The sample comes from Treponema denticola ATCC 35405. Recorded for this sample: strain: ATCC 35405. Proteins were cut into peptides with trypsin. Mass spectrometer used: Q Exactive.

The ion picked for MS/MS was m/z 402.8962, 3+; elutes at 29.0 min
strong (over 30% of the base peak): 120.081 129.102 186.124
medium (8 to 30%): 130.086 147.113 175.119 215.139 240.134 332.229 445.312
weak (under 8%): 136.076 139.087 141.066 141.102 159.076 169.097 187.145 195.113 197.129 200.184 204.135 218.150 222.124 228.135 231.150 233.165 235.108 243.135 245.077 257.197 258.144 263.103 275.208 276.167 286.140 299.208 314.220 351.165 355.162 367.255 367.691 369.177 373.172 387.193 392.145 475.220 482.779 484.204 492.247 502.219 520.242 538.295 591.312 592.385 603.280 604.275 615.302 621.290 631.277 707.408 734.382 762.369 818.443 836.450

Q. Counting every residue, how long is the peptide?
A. 10 amino acid residues.

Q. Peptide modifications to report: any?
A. No, there is none to report.

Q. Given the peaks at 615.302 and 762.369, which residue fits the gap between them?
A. The peaks are 147.067 apart, matching phenylalanine (F) with residue mass 147.068.

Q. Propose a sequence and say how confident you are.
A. LEKEDFIGKK
Estimated confidence: 0.99
Also possible: none

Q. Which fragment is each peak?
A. imm. F at 120.081 | y(1)-H2O at 129.102 | y(1)-NH3 at 130.086 | y(1) at 147.113 | a(2) at 215.139 | b(2) at 243.135 | y(2)-H2O at 257.197 | y(2) at 275.208 | int. IGK at 299.208 | y(3)-H2O at 314.220 | y(3) at 332.229 | b(6)-NH3++ at 373.172 | int. EDF at 392.145 | y(4) at 445.312 | y(8)++ at 482.779 | int. EKED at 502.219 | int. KEDF at 520.242 | y(9)-H2O++ at 538.295 | y(5) at 592.385 | b(5) at 615.302 | y(6) at 707.408 | b(6) at 762.369 | y(7)-H2O at 818.443 | y(7) at 836.450

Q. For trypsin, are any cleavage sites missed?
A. Yes: after K3 and K9 (2 in all).

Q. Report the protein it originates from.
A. aminomethyltransferase (gcvT, Q73M82), residues 259 to 268.